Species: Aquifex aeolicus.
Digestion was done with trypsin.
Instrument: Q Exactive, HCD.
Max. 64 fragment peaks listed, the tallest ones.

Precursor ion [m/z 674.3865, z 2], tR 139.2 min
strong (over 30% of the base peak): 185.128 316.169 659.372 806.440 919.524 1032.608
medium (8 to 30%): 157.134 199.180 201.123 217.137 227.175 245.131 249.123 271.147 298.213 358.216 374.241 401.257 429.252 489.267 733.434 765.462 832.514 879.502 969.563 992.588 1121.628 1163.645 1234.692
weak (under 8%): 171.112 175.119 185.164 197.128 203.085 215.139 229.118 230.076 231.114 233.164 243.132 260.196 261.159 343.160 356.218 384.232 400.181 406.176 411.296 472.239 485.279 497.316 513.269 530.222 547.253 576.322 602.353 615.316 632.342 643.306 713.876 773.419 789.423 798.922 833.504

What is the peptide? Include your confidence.
LAMLLFGIDNIK
Confidence: very high

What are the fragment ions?
157.134 = a2, 171.112 = int. GI, 185.128 = b2, 199.180 = int. LL-CO, 201.123 = int. ID-CO, 203.085 = int. AM, 217.137 = int. ML-CO, 227.175 = int. LL, 229.118 = int. ID, 230.076 = int. DN, 233.164 = int. LF-CO, 245.131 = int. ML, 260.196 = y2, 261.159 = int. LF, 316.169 = b3, 343.160 = int. IDN, 358.216 = int. MLL, 374.241 = y3, 400.181 = int. GIDN, 401.257 = a4, 429.252 = b4, 472.239 = y4-NH3, 489.267 = y4, 602.353 = y5, 659.372 = y6, 806.440 = y7, 919.524 = y8, 1032.608 = y9, 1163.645 = y10, 1234.692 = y11